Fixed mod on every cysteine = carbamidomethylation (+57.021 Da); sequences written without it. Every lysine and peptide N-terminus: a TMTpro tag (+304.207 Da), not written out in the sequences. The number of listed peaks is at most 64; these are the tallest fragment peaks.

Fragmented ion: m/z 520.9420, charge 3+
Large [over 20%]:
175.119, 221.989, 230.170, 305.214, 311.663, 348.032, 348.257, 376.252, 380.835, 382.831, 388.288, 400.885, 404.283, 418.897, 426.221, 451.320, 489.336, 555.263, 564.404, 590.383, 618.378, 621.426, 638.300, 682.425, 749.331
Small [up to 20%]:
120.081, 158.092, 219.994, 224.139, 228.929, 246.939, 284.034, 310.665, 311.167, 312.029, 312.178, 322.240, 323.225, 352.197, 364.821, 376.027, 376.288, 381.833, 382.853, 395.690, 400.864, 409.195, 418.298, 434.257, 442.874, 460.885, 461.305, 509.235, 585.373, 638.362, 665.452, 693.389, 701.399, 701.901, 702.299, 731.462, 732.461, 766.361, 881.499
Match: ALELQM[+15.9949]ENHR
How sure: 0.99
Modifications: oxidation on M6
Mass error: -0.6 ppm
Cleavages seen: 9 of 9
From protein: Kinesin heavy chain isoform 5A (Kif5a, Q6QLM7)
Residues: 698-707
Protein's organism: Rattus norvegicus
Residues the ladder does not order: none
Marked peaks:
b3	618.38
y1	175.12
b1	376.25
b2	489.34
whole tag	305.21
y5-CH4SO	638.30
a1	348.26
y4	555.26
a3	590.38
y3	426.22
y1-NH3	158.09
y6-CH4SO	766.36
y2	312.18
y3-NH3	409.20
y5	702.30
b4	731.46

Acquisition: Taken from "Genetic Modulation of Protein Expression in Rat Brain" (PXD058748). Sampled organism(s): Rattus norvegicus. The sample: material: whole brain. Cleaved with trypsin. Spectra from Orbitrap Fusion, fragmentation method HCD.